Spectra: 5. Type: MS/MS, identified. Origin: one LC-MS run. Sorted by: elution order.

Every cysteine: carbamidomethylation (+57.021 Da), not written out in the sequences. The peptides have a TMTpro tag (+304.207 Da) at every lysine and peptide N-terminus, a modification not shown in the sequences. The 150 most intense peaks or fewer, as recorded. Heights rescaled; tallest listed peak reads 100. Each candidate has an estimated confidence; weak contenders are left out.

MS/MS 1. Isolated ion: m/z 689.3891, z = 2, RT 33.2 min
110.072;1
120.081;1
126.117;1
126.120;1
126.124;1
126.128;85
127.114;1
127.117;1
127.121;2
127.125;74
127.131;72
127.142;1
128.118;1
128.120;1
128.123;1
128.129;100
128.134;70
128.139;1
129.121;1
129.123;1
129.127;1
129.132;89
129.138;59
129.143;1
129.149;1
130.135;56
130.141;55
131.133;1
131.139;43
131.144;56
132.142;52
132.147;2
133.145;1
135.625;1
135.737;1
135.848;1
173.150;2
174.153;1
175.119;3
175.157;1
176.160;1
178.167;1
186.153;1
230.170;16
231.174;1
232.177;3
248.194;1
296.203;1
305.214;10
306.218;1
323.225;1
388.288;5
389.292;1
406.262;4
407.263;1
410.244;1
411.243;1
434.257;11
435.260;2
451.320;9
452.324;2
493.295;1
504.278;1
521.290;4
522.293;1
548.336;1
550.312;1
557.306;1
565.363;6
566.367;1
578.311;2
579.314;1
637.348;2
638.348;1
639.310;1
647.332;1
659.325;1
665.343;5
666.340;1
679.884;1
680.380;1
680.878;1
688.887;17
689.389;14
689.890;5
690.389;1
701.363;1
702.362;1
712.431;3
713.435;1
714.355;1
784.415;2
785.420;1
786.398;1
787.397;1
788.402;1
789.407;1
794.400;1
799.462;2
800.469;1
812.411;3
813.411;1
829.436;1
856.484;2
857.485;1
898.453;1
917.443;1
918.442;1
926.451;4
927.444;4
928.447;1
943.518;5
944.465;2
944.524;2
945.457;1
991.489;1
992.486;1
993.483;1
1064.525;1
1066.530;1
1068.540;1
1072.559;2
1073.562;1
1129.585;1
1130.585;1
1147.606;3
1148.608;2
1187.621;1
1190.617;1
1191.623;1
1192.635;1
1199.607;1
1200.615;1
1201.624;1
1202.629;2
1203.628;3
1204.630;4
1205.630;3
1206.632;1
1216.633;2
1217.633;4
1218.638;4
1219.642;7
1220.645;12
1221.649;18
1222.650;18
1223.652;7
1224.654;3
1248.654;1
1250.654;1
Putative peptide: ESGSFNK selected as M+1
Estimated confidence: very strong, 99%
Modifications: only the fixed ones
Molecular formula: C48[13C]14H99N11[15N]4O19
Matched intensity: 85%
Fragment annotation:
imm F: 120.081
reporter: 126.117
reporter: 126.120
reporter: 126.124
reporter: 126.128
reporter: 127.121
reporter: 127.125
reporter: 127.131
reporter: 128.123
reporter: 128.129
reporter: 128.134
reporter: 128.139
reporter: 129.127
reporter: 129.132
reporter: 129.138
reporter: 129.143
reporter: 130.135
reporter: 130.141
reporter: 131.133
reporter: 131.139
reporter: 131.144
reporter: 132.142
reporter: 132.147
reporter: 133.145
tag ion: 305.214
tag ion isotope: 306.218
a1: 406.262
a1 isotope: 407.263
b1: 434.257
b1 isotope: 435.260
y1: 451.320
y1 isotope: 452.324
a2: 493.295
b2: 521.290
b2 isotope: 522.293
y2-17: 548.336
a3: 550.312
y2: 565.363
y2 isotope: 566.367
b3: 578.311
b3 isotope: 579.314
a4: 637.348
a4 isotope: 638.348
b4-18: 647.332
b4: 665.343
b4 isotope: 666.340
precursor-18(2+): 679.884
precursor-17(2+): 680.380
precursor-17(2+) isotope: 680.878
precursor(2+): 688.887
precursor(2+) isotope: 689.389
precursor(2+) 2nd isotope: 689.890
precursor(2+) 3rd isotope: 690.389
y3: 712.431
y3 isotope: 713.435
a5: 784.415
a5 isotope: 785.420
b5-18: 794.400
y4: 799.462
y4 isotope: 800.469
b5: 812.411
b5 isotope: 813.411
y5: 856.484
y5 isotope: 857.485
a6: 898.453
b6: 926.451
y6: 943.518
y6 isotope: 944.524

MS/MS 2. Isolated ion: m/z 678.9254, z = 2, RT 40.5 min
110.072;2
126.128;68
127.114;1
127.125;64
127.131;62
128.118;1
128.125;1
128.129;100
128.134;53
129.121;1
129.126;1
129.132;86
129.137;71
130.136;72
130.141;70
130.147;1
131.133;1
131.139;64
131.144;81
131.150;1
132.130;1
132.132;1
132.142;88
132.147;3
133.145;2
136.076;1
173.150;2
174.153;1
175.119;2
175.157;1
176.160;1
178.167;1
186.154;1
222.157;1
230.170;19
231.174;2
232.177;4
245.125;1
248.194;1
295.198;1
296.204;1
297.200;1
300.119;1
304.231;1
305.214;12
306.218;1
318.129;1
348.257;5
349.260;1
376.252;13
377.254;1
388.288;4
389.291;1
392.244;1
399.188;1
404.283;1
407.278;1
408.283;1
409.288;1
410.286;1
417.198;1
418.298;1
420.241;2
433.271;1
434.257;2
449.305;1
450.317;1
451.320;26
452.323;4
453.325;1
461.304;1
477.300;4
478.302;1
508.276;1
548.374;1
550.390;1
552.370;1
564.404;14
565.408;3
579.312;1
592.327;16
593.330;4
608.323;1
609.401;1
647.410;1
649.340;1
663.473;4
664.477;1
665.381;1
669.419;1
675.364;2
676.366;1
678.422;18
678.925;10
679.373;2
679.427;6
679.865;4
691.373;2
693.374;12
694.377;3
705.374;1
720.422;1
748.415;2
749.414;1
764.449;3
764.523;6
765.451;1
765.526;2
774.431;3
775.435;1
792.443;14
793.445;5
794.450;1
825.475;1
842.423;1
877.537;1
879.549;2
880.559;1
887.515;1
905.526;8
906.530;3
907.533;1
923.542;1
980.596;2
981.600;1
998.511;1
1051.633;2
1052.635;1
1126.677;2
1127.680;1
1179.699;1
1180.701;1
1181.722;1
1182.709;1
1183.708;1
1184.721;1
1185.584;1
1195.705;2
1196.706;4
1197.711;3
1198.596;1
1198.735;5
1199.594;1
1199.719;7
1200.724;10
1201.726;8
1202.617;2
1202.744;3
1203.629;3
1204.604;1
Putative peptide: ATDTVIK selected as M+1
Estimated confidence: very strong, 99%
Modifications: only the fixed ones
Molecular formula: C48[13C]14H108N10[15N]4O18
Matched intensity: 89%
Fragment annotation:
reporter: 126.128
reporter: 127.125
reporter: 127.131
reporter: 128.125
reporter: 128.129
reporter: 128.134
reporter: 129.126
reporter: 129.132
reporter: 129.137
reporter: 130.136
reporter: 130.141
reporter: 130.147
reporter: 131.133
reporter: 131.139
reporter: 131.144
reporter: 131.150
reporter: 132.142
reporter: 132.147
reporter: 133.145
int TDT-18: 300.119
tag ion: 305.214
tag ion isotope: 306.218
int TDT: 318.129
a1: 348.257
a1 isotope: 349.260
b1: 376.252
b1 isotope: 377.254
int TDTV: 417.198
a2: 449.305
y1: 451.320
y1 isotope: 452.323
y1 2nd isotope: 453.325
b2: 477.300
b2 isotope: 478.302
y2: 564.404
y2 isotope: 565.408
b3: 592.327
b3 isotope: 593.330
y3: 663.473
y3 isotope: 664.477
a4: 665.381
precursor-18(2+): 669.419
b4-18: 675.364
b4-18 isotope: 676.366
precursor(2+): 678.422
precursor(2+) isotope: 678.925
precursor(2+) 2nd isotope: 679.427
b4: 693.374
b4 isotope: 694.377
a5: 764.449
y4: 764.523
a5 isotope: 765.451
y4 isotope: 765.526
b5-18: 774.431
b5-18 isotope: 775.435
b5: 792.443
b5 isotope: 793.445
b5 2nd isotope: 794.450
a6: 877.537
y5: 879.549
y5 isotope: 880.559
b6-18: 887.515
b6: 905.526
b6 isotope: 906.530
b6 2nd isotope: 907.533
y6: 980.596
y6 isotope: 981.600

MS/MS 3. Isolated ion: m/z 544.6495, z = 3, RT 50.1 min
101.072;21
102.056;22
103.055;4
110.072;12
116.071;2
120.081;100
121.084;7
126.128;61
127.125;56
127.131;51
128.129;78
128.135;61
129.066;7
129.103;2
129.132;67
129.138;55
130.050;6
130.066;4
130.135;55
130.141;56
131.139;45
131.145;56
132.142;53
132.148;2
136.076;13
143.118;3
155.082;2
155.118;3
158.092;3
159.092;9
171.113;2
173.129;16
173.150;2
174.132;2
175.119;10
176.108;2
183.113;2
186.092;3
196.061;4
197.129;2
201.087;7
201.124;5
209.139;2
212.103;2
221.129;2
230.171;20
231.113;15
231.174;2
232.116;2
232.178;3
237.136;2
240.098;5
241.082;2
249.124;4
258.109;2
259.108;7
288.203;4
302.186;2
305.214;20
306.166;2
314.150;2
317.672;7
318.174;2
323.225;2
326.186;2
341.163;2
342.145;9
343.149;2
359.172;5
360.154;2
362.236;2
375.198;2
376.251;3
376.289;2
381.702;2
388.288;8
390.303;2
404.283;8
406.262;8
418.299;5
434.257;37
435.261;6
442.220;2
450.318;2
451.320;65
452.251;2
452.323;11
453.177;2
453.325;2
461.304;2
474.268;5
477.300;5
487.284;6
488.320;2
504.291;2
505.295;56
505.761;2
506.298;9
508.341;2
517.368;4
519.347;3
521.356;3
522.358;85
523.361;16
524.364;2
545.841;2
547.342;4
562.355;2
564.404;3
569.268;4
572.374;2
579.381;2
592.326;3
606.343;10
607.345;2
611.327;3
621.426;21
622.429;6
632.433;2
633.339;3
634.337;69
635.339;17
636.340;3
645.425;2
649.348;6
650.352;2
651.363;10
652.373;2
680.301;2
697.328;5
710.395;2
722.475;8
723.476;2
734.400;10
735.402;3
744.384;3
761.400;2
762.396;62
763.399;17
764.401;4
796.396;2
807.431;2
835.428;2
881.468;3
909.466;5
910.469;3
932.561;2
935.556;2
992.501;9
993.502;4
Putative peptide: EAEQFTVAK selected as M+1
Estimated confidence: very strong, 99%
Modifications: only the fixed ones
Molecular formula: C61[13C]14H121N13[15N]4O22
Matched intensity: 83%
Fragment annotation:
imm Q: 101.072
imm E: 102.056
imm F: 120.081
imm F isotope: 121.084
reporter: 126.128
reporter: 127.125
reporter: 127.131
reporter: 128.129
reporter: 128.135
reporter: 129.132
reporter: 129.138
reporter: 130.135
reporter: 130.141
reporter: 131.139
reporter: 131.145
reporter: 132.142
reporter: 132.148
int VA-28: 143.118
int VA: 171.113
int TV-28: 173.129
int TV-28 isotope: 174.132
int TV-18: 183.113
int AE: 201.087
int TV: 201.124
int FT-28: 221.129
int FT-18: 231.113
int FT-18 isotope: 232.116
int EQ-18: 240.098
int FT: 249.124
int EQ: 258.109
tag ion: 305.214
a1: 406.262
b1: 434.257
b1 isotope: 435.261
y1: 451.320
y1 isotope: 452.323
y1 2nd isotope: 453.325
a2: 477.300
b2-18: 487.284
b2: 505.295
b2 isotope: 506.298
y2: 522.358
y2 isotope: 523.361
y2 2nd isotope: 524.364
a3: 606.343
a3 isotope: 607.345
y3: 621.426
y3 isotope: 622.429
b3: 634.337
b3 isotope: 635.339
b3 2nd isotope: 636.340
y4: 722.475
y4 isotope: 723.476
a4: 734.400
a4 isotope: 735.402
b4-18: 744.384
b4: 762.396
b4 isotope: 763.399
b4 2nd isotope: 764.401
a5: 881.468
b5: 909.466
b5 isotope: 910.469
b6-18: 992.501
b6-18 isotope: 993.502

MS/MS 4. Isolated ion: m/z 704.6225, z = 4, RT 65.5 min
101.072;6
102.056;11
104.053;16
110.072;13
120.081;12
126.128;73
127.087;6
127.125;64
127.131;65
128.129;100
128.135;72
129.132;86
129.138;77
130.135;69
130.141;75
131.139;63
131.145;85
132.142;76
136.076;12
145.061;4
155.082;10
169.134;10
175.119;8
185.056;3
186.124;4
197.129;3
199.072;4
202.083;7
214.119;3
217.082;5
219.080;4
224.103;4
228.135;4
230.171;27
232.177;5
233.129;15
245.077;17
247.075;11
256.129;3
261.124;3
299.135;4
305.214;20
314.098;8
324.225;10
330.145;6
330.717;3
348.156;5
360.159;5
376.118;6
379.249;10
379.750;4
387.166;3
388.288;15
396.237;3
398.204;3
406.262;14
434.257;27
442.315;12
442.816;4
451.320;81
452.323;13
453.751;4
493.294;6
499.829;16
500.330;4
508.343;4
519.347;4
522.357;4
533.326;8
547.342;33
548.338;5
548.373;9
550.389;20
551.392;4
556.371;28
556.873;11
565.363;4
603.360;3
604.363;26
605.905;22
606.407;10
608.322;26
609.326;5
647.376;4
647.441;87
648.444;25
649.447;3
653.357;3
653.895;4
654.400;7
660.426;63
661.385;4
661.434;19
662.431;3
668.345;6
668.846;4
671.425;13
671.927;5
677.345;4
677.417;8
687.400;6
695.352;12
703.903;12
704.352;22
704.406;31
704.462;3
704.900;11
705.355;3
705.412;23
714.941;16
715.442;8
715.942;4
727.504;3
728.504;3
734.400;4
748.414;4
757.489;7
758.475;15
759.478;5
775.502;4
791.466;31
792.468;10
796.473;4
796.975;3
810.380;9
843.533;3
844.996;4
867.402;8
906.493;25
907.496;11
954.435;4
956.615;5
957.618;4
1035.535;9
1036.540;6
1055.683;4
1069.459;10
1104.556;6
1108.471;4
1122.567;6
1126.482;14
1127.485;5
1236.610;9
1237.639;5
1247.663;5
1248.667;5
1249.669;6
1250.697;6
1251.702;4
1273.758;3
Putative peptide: TSDSN(deam)GSDGPYSMVLDKK selected as M+1
Estimated confidence: strong, 90%
Modifications: deamidation on N5
Molecular formula: C102[13C]21H199N23[15N]6O42S
Matched intensity: 57%
Fragment annotation:
imm M: 104.053
reporter: 126.128
reporter: 127.125
reporter: 127.131
reporter: 128.129
reporter: 128.135
reporter: 129.132
reporter: 129.138
reporter: 130.135
reporter: 130.141
reporter: 131.139
reporter: 131.145
reporter: 132.142
imm Y: 136.076
tag ion: 305.214
int PYS-18: 330.145
int PYS: 348.156
b1: 406.262
y2(2+): 442.315
y2(2+) isotope: 442.816
y1: 451.320
y1 isotope: 452.323
b2: 493.294
y3(2+): 499.829
y3(2+) isotope: 500.330
y4(2+): 556.371
y4(2+) isotope: 556.873
y5(2+): 605.905
y5(2+) isotope: 606.407
b3: 608.322
b3 isotope: 609.326
y6(2+): 671.425
y6(2+) isotope: 671.927
b4-18: 677.345
b4: 695.352
y7(2+): 714.941
y7(2+) isotope: 715.442
y7(2+) 2nd isotope: 715.942
y8(2+): 796.473
y8(2+) isotope: 796.975
b5: 810.380
y9(2+): 844.996
b6: 867.402
b7: 954.435
b8: 1069.459
b9-18: 1108.471
b9: 1126.482
b9 isotope: 1127.485

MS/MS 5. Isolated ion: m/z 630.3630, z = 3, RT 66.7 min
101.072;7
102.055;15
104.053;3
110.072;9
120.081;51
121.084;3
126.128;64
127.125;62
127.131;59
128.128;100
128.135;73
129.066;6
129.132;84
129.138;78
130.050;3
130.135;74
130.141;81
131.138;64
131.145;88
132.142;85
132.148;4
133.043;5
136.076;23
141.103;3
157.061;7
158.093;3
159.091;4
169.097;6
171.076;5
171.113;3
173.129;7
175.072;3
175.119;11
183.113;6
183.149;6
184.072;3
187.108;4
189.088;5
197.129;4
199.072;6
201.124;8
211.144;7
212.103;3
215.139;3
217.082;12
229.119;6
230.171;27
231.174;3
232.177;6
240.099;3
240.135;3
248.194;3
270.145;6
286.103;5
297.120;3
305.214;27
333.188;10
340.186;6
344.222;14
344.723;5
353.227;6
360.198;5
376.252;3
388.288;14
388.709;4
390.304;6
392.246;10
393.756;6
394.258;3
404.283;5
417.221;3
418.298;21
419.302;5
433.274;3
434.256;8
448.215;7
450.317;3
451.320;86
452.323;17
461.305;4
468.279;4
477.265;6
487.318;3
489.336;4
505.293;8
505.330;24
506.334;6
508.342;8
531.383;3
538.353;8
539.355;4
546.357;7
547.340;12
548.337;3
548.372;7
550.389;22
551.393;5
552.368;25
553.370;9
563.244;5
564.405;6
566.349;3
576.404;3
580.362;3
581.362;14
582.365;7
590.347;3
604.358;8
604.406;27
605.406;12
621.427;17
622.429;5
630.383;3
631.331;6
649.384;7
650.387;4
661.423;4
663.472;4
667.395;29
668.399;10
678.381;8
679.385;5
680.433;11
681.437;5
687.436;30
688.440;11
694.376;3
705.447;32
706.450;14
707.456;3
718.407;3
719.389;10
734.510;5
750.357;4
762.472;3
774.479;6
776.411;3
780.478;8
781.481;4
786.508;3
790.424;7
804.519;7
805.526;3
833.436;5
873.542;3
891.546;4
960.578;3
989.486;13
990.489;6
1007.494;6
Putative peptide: EAVDGGSSFLAVK selected as M+1
Estimated confidence: very strong, 99%
Modifications: only the fixed ones
Molecular formula: C72[13C]14H140N16[15N]4O26
Matched intensity: 61%
Species: Arabidopsis thaliana
Fragment annotation:
imm E: 102.055
imm F: 120.081
imm F isotope: 121.084
reporter: 126.128
reporter: 127.125
reporter: 127.131
reporter: 128.128
reporter: 128.135
reporter: 129.132
reporter: 129.138
reporter: 130.135
reporter: 130.141
reporter: 131.138
reporter: 131.145
reporter: 132.142
reporter: 132.148
tag ion: 305.214
b1: 434.256
y1: 451.320
y1 isotope: 452.323
b2: 505.293
y2: 550.389
y2 isotope: 551.393
b3: 604.358
y3-17: 604.406
y3-17 isotope: 605.406
y3: 621.427
y3 isotope: 622.429
b4: 719.389
y4: 734.510
b5: 776.411
b6: 833.436
b8-18: 989.486
b8-18 isotope: 990.489
b8: 1007.494

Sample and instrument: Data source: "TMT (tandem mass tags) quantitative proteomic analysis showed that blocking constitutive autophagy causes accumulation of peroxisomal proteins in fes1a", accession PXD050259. Material from Arabidopsis thaliana was analysed. Conditions of this sample: material: seedlings; medium: MS solid medium. Digestion: trypsin. Instrument: Q Exactive HF, HCD.